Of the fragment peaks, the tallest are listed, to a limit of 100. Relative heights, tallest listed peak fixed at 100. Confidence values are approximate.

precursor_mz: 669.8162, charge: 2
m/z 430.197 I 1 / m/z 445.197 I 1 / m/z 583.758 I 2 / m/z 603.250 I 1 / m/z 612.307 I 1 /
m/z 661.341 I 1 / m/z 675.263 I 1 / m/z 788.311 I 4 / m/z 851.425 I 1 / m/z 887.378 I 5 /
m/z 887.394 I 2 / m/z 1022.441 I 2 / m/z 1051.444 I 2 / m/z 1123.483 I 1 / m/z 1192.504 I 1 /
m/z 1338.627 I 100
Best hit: DRTDDANVYAAK - 0.90
Formula: C55H87N17O22 | Monoisotopic mass: 1337.6212 Da | Precursor mass error: -2.5 ppm | Backbone bonds with an ion: 5 of 11 | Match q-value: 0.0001 | Measured neutral mass: 1337.618 Da | Stretches of unproven order: R2-D4, D5-N7, Y9-A11
Matched peaks: {"612.307": "y11^2", "788.311": "b7", "851.425": "y8", "887.378": "b8", "1192.504": "b11"}

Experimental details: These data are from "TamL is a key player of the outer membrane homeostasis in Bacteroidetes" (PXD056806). Origin (species): Flavobacterium johnsoniae. Experimental condition: medium: CYE medium. Peptides were generated by digestion with trypsin. The instrument was timsTOF Pro.